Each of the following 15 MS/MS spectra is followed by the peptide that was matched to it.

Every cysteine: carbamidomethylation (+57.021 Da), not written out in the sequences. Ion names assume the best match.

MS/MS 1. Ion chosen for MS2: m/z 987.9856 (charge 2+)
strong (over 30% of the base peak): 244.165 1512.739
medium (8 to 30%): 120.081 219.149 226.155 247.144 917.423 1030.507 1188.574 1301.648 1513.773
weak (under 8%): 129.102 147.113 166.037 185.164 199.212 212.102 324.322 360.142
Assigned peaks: 147.113 -> y1 +K, 244.165 -> y2 +P, 917.423 -> y8, 1030.507 -> y9 +L, 1188.574 -> y11 +SA, 1301.648 -> y12 +L, 1512.739 -> y14 +PN, 247.144 -> b2 +FV, 129.102 -> y1-H2O, 226.155 -> y2-H2O, 219.149 -> a2, 212.102 -> internal PN, 120.081 -> immonium F
First choice: FVSEPNLSALDVNDETPK
Posterior probability: 0.90
Chemical formula: C86H135N21O32; Explained intensity: 86%; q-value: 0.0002

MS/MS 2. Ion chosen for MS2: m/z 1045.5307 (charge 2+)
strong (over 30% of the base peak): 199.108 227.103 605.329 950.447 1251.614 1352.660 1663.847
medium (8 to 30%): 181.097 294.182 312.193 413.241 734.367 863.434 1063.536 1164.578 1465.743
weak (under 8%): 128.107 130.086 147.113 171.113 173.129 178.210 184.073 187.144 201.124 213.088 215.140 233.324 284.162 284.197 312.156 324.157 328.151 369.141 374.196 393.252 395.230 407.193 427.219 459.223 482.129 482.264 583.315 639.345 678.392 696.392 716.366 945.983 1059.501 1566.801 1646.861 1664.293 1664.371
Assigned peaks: 147.113 -> y1 +K, 294.182 -> y2 +F, 393.252 -> y3 +V, 605.329 -> y5 +PD, 734.367 -> y6 +E, 950.447 -> y8 +SE, 1063.536 -> y9 +I, 1164.578 -> y10 +T, 1251.614 -> y11 +S, 1352.660 -> y12 +T, 1465.743 -> y13 +I, 1566.801 -> y14 +T, 1663.847 -> y15 +P, 201.124 -> b2 +VT, 427.219 -> b4 +PE, 130.086 -> y1-NH3, 716.366 -> y6-H2O, 173.129 -> a2, 171.113 -> internal TP-CO, 181.097 -> internal TP-H2O, 187.144 -> internal TI-CO, 199.108 -> internal TP, 213.088 -> internal PD, 215.140 -> internal TI, 227.103 -> internal PE, 312.156 -> internal PDV, 312.193 -> internal PTI, 324.157 -> internal PEP, 328.151 -> internal TPE, 413.241 -> internal PTIT, 459.223 -> internal PDVF
First choice: VTPEPTITSTISEEPDVFK
Posterior probability: 0.99
Chemical formula: C93H148N20O34; Explained intensity: 87%; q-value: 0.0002

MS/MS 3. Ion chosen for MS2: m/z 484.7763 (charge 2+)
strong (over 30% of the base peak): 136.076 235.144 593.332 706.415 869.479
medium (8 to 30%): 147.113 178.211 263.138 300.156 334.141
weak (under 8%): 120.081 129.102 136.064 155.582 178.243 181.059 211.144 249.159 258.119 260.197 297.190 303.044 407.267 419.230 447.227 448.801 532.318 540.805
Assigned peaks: 147.113 -> y1 +K, 260.197 -> y2 +L, 407.267 -> y3 +F, 593.332 -> y5 +GE, 706.415 -> y6 +L, 869.479 -> y7 +Y, 263.138 -> b2 +VY, 129.102 -> y1-H2O, 235.144 -> a2, 300.156 -> internal LGE, 334.141 -> internal GEF, 447.227 -> internal LGEF, 120.081 -> immonium F, 136.076 -> immonium Y
First choice: VYLGEFLK
Posterior probability: 0.99
Chemical formula: C48H73N9O12; Explained intensity: 87%; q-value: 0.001

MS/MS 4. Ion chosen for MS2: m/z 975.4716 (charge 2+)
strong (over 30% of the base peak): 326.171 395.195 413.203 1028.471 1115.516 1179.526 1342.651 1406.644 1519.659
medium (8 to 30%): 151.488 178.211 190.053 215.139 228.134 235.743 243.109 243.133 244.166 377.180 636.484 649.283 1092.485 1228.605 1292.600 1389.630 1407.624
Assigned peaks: 244.166 -> y2 +PK, 649.283 -> y5 +EEM[Oxidation], 1092.485 -> y9, 1179.526 -> y10 +S, 1292.600 -> y11 +L, 1406.644 -> y12 +N, 243.133 -> b2 +EL, 1115.516 -> y10-CH4SO, 1228.605 -> y11-CH4SO, 1342.651 -> y12-CH4SO, 1389.630 -> y12-NH3, 326.171 -> b3-H2O, 413.203 -> b4-H2O, 215.139 -> a2, 228.134 -> internal IN
First choice: ELTSINLSSNEIEEM[Oxidation]PK
Posterior probability: 0.90
Chemical formula: C81H136N20O33S; Explained intensity: 66%; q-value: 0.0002

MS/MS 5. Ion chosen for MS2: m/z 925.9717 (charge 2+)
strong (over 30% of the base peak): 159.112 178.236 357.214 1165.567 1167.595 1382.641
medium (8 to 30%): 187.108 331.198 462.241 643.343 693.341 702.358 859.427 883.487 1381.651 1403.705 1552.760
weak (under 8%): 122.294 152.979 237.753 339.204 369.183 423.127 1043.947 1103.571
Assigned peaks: 693.341 -> y6, 1165.567 -> y10, 1381.651 -> y12 +SE, 187.108 -> b2 +SV, 357.214 -> b4 +LG, 339.204 -> b4-H2O, 159.112 -> a2
First choice: SVLGISEPFEVSSKEDK
Posterior probability: 0.90
Chemical formula: C81H131N19O30; Explained intensity: 48%; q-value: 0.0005

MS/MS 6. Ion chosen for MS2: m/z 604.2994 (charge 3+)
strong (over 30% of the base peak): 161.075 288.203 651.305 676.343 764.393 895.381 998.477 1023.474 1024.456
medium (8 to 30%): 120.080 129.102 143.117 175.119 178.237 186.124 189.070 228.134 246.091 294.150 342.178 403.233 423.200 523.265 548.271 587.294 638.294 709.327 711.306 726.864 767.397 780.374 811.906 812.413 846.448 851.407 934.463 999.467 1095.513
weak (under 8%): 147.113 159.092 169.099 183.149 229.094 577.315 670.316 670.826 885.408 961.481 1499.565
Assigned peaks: 147.113 -> y1 +K, 851.407 -> y7, 998.477 -> y8 +F, 670.316 -> y11^2 +NNI, 726.864 -> y12^2 +I, 811.906 -> y14^2 +GL, 189.070 -> b2 +GM, 246.091 -> b3 +G, 129.102 -> y1-H2O, 934.463 -> y8-CH4SO, 161.075 -> a2, 120.080 -> immonium F
First choice: GMGLINNIFNDEAM[Oxidation]KK
Posterior probability: 0.90
Chemical formula: C77H127N21O25S2; Explained intensity: 20%; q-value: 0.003

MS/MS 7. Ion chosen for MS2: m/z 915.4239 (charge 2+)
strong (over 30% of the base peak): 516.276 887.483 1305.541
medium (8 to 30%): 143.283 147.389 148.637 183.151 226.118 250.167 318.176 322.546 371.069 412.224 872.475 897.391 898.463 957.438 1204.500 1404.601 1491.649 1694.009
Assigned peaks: 318.176 -> y3 +GNK, 516.276 -> y5 +PT, 1204.500 -> y11, 1305.541 -> y12 +T, 1404.601 -> y13 +V, 1491.649 -> y14 +S, 183.151 -> a2, 226.118 -> internal PQ
First choice: LPQSVTDDVDEDPTGNK
Posterior probability: 0.90
Chemical formula: C75H120N20O33; Explained intensity: 55%; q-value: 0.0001

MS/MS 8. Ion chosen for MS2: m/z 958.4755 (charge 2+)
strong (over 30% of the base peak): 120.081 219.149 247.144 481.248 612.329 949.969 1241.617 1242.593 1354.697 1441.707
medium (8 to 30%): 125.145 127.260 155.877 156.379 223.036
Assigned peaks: 1241.617 -> y10, 1354.697 -> y11 +I, 1441.707 -> y12 +S, 247.144 -> b2 +FV, 481.248 -> y8-H2O^2, 219.149 -> a2, 949.969 -> precursor-NH3^2, 120.081 -> immonium F
First choice: FVNNSIFDEENALYLK
Posterior probability: 0.90
Chemical formula: C88H130N20O28; Explained intensity: 70%; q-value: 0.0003

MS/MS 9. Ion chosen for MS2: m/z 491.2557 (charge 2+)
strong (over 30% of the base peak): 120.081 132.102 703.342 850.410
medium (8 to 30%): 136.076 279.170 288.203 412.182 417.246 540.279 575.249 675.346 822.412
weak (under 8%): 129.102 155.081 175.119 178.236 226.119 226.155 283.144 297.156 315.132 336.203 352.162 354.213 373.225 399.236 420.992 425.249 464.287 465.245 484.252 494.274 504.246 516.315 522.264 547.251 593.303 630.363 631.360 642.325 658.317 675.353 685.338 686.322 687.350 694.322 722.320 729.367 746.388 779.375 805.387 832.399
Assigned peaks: 132.102 -> y1 +L, 279.170 -> y2 +F, 226.155 -> b2 +KP, 354.213 -> b3 +Q, 425.249 -> b4 +A, 540.279 -> b5 +D, 703.342 -> b6 +Y, 850.410 -> b7 +F, 336.203 -> b3-H2O, 522.264 -> b5-H2O, 685.338 -> b6-H2O, 832.399 -> b7-H2O, 675.346 -> a6, 822.412 -> a7, 226.119 -> internal PQ, 297.156 -> internal PQA, 315.132 -> internal QAD, 412.182 -> internal PQAD, 575.249 -> internal PQADY, 722.320 -> internal PQADYF, 120.081 -> immonium F, 136.076 -> immonium Y
First choice: KPQADYFL
Posterior probability: 0.99
Chemical formula: C47H68N10O13; Explained intensity: 81%; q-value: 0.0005

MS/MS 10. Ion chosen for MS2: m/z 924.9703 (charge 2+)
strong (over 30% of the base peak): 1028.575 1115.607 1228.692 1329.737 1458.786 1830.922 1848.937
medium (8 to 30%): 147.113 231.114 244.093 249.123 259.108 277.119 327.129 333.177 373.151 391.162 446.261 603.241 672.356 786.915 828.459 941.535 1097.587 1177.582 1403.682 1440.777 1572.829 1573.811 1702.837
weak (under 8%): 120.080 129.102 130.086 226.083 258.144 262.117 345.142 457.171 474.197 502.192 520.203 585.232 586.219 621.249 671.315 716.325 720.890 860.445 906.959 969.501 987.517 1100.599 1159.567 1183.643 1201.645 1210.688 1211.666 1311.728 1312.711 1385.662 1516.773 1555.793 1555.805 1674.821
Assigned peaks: 147.113 -> y1 +K, 333.177 -> y3 +GE, 446.261 -> y4 +L, 672.356 -> y6 +PE, 828.459 -> y7 +R, 941.535 -> y8 +L, 1028.575 -> y9 +S, 1115.607 -> y10 +S, 1228.692 -> y11 +L, 1329.737 -> y12 +T, 1458.786 -> y13 +E, 1572.829 -> y14 +N, 786.915 -> y14^2, 860.445 -> y15^2 +F, 277.119 -> b2 +EF, 391.162 -> b3 +N, 520.203 -> b4 +E, 621.249 -> b5 +T, 1177.582 -> b10, 1403.682 -> b12 +PE, 1516.773 -> b13 +L, 1702.837 -> b15 +GE, 129.102 -> y1-H2O, 130.086 -> y1-NH3, 258.144 -> y2-H2O, 1097.587 -> y10-H2O, 1210.688 -> y11-H2O, 1211.666 -> y11-NH3, 1311.728 -> y12-H2O, 1312.711 -> y12-NH3, 1440.777 -> y13-H2O, 720.890 -> y13-H2O^2, 259.108 -> b2-H2O, 373.151 -> b3-H2O, 502.192 -> b4-H2O, 603.241 -> b5-H2O, 716.325 -> b6-H2O, 1159.567 -> b10-H2O, 1385.662 -> b12-H2O, 249.123 -> a2, 1848.937 -> precursor, 226.083 -> internal NE-H2O, 244.093 -> internal NE, 262.117 -> internal FN, 327.129 -> internal NET-H2O, 345.142 -> internal NET, 120.080 -> immonium F
First choice: EFNETLSSLRPELGEK
Posterior probability: 0.99
Chemical formula: C80H129N21O29; Explained intensity: 86%; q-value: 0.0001

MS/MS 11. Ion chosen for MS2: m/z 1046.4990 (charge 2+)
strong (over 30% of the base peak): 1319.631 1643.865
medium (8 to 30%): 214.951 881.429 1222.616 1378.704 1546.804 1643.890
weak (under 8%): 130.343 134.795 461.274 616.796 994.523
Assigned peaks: 461.274 -> y4, 881.429 -> y8, 994.523 -> y9 +I, 1222.616 -> y11 +LD, 1378.704 -> y13 +GV, 1546.804 -> y15 +PA, 1643.865 -> y16 +P
First choice: GEM[Oxidation]DPPAGVLDIGTFDSNLK
Posterior probability: 0.90
Chemical formula: C90H142N22O33S; Explained intensity: 71%; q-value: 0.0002

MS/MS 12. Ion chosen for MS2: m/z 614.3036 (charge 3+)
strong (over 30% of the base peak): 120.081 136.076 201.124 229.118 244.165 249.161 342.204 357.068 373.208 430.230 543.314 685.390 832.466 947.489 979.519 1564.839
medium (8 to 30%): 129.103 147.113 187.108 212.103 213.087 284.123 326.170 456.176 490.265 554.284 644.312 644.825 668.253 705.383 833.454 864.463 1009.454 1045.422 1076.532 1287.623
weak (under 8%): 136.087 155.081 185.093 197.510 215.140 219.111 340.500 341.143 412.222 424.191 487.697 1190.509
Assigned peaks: 147.113 -> y1 +K, 373.208 -> y3 +PE, 187.108 -> y3^2, 430.230 -> y4 +G, 543.314 -> y5 +L, 685.390 -> y7 +AA, 832.466 -> y8 +F, 947.489 -> y9 +D, 1076.532 -> y10 +E, 1287.623 -> y12 +PN, 644.312 -> y12^2, 229.118 -> b2 +VE, 342.204 -> b3 +L, 554.284 -> b5 +PD, 1009.454 -> b9, 129.103 -> y1-H2O, 412.222 -> y4-H2O, 201.124 -> a2, 155.081 -> internal GP, 185.093 -> internal PD-CO, 212.103 -> internal PN, 213.087 -> internal PD, 219.111 -> internal FA, 284.123 -> internal GPE, 326.170 -> internal LPD, 456.176 -> internal DPNE, 668.253 -> internal PDPNED, 120.081 -> immonium F
First choice: VELPDPNEDFAALGPEK
Posterior probability: 0.99
Chemical formula: C82H125N19O29; Explained intensity: 69%; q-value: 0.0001

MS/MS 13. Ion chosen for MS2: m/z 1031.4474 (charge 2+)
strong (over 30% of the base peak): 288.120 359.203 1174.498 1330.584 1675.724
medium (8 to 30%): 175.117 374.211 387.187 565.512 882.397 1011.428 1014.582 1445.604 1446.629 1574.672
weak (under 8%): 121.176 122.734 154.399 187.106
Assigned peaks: 175.117 -> y1 +R, 359.203 -> y3 +PS, 882.397 -> y8, 1011.428 -> y9 +E, 1174.498 -> y10 +Y, 1330.584 -> y12 +GV, 1445.604 -> y13 +D, 1574.672 -> y14 +E, 1675.724 -> y15 +T, 288.120 -> b3 +TAD, 387.187 -> b4 +V
First choice: TADVTEDGVYESSFSDPSR
Posterior probability: 0.99
Chemical formula: C86H128N22O37; Explained intensity: 87%; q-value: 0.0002

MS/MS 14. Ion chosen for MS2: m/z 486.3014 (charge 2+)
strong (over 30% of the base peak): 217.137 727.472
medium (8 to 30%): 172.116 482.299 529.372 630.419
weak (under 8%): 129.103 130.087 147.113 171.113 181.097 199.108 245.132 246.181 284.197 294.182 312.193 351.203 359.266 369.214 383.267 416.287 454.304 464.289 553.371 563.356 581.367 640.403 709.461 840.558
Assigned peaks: 147.113 -> y1 +K, 246.181 -> y2 +V, 359.266 -> y3 +L, 416.287 -> y4 +G, 529.372 -> y5 +I, 630.419 -> y6 +T, 727.472 -> y7 +P, 840.558 -> y8 +I, 245.132 -> b2 +MI, 129.103 -> y1-H2O, 130.087 -> y1-NH3, 709.461 -> y7-H2O, 217.137 -> a2, 171.113 -> internal IG, 181.097 -> internal PT-H2O, 199.108 -> internal PT, 284.197 -> internal IGL, 294.182 -> internal IPT-H2O, 312.193 -> internal IPT, 369.214 -> internal PTIG, 383.267 -> internal IGLV, 482.299 -> internal PTIGL, 581.367 -> internal PTIGLV
First choice: MIPTIGLVK
Posterior probability: 0.99
Chemical formula: C45H82N10O11S; Explained intensity: 87%; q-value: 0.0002

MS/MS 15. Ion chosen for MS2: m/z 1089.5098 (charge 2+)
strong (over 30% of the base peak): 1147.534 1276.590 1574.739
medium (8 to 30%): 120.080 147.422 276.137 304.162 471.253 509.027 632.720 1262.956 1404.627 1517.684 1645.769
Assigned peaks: 304.162 -> y2 +ER, 1147.534 -> y10, 1276.590 -> y11 +E, 1404.627 -> y12 +Q, 1574.739 -> y14 +GL, 1645.769 -> y15 +A, 276.137 -> b2 +FQ, 120.080 -> immonium F
First choice: FQQEAGLQEPALCSSLDER
Posterior probability: 0.90
Chemical formula: C91H144N26O34S; Explained intensity: 78%; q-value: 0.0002

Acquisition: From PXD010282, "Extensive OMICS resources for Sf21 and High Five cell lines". Organisms in this study: Spodoptera frugiperda and Trichoplusia ni. Enzyme used for proteolysis: trypsin. Note that fragments of known charge are reported as if singly charged.